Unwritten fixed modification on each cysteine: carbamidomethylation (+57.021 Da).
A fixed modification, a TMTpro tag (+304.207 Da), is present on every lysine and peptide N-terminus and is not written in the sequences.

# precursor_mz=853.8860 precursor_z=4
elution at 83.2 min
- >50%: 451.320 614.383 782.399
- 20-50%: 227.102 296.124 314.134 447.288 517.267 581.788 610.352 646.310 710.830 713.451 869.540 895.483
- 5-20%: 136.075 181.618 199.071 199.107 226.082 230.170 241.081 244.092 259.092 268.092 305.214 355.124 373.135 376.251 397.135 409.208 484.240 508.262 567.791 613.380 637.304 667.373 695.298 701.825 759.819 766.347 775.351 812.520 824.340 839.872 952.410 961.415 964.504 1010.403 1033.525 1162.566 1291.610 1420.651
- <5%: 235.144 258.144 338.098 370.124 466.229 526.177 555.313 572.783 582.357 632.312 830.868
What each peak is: {"614.383": "y2", "782.399": "b5", "451.320": "y1", "713.451": "y3", "296.124": "internal PES-H2O", "895.483": "b6", "227.102": "internal EP", "610.352": "b3", "447.288": "b2", "869.540": "y5", "314.134": "internal PES", "376.251": "b1", "667.373": "b4", "136.075": "imm(Y)", "199.107": "internal EP-CO", "241.081": "internal EE-H2O", "259.092": "internal EE", "244.092": "internal EN", "484.240": "internal PESLG", "226.082": "internal EN-H2O", "305.214": "cleaved tag", "812.520": "y4", "355.124": "internal EEN-H2O", "964.504": "b7-H3PO4", "373.135": "internal EEN", "582.357": "a3", "258.144": "internal SLG"}
Candidate sequences:
1. AAYGDLS[Phospho]S[Phospho]EEEEENEPESLGVVYK [very strong]
Chemical formula: C129[13C]14H222N28[15N]4O59P2; Calculated mass: 3411.5181 Da; Error: -0.9 ppm; Bond coverage: 11 of 23; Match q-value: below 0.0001; Source protein: E3 ubiquitin-protein ligase RNF113A (RNF113A, O15541); Position in protein: 78-101; Order not fixed by the main ion series: S7-L19

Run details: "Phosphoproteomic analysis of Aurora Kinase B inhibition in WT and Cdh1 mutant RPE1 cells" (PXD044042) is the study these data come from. Sample from Homo sapiens. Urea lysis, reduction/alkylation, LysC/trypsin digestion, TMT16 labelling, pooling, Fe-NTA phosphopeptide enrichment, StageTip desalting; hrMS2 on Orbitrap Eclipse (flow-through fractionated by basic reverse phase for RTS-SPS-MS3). Protease for the digest: trypsin. The fragmentation method was HCD, and the measurements were made on Orbitrap Eclipse.